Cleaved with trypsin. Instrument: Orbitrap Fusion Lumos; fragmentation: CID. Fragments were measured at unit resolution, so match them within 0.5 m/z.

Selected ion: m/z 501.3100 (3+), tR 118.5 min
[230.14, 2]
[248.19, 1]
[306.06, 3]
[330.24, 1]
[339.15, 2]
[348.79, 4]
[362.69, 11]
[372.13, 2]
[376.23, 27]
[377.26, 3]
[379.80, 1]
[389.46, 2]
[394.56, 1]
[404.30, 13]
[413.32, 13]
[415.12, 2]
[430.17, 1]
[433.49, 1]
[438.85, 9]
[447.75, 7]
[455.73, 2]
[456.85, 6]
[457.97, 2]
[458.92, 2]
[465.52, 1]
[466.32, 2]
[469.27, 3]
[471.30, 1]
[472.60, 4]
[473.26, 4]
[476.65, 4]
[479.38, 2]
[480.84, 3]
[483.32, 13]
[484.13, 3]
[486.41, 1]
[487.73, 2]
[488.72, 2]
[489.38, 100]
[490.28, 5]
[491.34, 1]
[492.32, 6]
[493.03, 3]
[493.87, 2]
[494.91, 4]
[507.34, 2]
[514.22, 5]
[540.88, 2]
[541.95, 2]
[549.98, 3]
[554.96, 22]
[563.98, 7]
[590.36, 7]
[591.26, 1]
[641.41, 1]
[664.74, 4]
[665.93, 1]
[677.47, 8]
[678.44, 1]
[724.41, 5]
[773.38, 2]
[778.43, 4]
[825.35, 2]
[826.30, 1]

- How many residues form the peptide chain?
  9 residues.

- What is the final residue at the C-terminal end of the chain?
  Lysine, K.

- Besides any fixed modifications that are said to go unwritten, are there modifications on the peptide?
  Yes, namely a TMT 6/10/11-plex tag on the N-terminus and a TMT 6/10/11-plex tag on K9.

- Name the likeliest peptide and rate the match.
  [TMT6plex]-HFPLTSTLK[TMT6plex]
Est. probability: 99%

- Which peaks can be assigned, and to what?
  b4^2 (362.69), y1 (376.23), y1 13C (377.26), b5-18^2 (404.30), b5^2 (413.32), b6^2 (456.85), y2 (489.38), y2 13C (490.28), y7^2 (494.91), b7^2 (507.34), b2 (514.22), b8-18^2 (554.96), b8^2 (563.98), y3 (590.36), y3 13C (591.26), y4 (677.47), y4 13C (678.44), b4 (724.41), y5 (778.43), b5 (825.35), b5 13C (826.30)